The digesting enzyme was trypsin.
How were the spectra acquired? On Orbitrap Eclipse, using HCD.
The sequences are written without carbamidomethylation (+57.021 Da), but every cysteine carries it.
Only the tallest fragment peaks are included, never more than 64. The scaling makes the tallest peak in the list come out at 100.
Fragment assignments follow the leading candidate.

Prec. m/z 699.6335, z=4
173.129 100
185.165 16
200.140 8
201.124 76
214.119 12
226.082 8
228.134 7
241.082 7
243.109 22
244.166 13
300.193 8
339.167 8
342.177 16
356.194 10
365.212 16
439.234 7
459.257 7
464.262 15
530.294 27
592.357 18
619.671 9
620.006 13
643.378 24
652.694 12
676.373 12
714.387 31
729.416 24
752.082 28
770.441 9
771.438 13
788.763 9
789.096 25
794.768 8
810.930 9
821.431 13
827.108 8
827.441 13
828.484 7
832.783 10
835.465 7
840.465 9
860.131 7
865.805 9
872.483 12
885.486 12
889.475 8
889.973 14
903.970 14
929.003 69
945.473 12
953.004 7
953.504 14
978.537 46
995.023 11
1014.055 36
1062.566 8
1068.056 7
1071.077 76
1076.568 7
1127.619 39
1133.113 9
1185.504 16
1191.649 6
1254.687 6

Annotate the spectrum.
{"464.262": "y4", "592.357": "y5 +K", "729.416": "y6 +H", "365.212": "y6²⁺", "828.484": "y7 +V", "770.441": "y13²⁺", "885.486": "y15²⁺ +TE", "929.003": "y16²⁺ +S", "619.671": "y16³⁺", "978.537": "y17²⁺ +V", "652.694": "y17³⁺", "1014.055": "y18²⁺ +A", "676.373": "y18³⁺", "1071.077": "y19²⁺ +N", "714.387": "y19³⁺", "752.082": "y20³⁺ +L", "1191.649": "y21²⁺ +Q", "794.768": "y21³⁺", "832.783": "y22³⁺ +N", "865.805": "y23³⁺ +V", "201.124": "b2 +TV", "300.193": "b3 +V", "840.465": "b8", "1062.566": "y19-NH3²⁺", "173.129": "a2", "200.140": "int(KA)", "214.119": "int(VN)", "228.134": "int(LN)", "243.109": "int(NQ)", "342.177": "int(VNQ)", "356.194": "int(NQL)", "620.006": "y16³⁺+i"}

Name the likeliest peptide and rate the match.
TVVNQLNAVSTEERAIELVHKAAFR (0.99)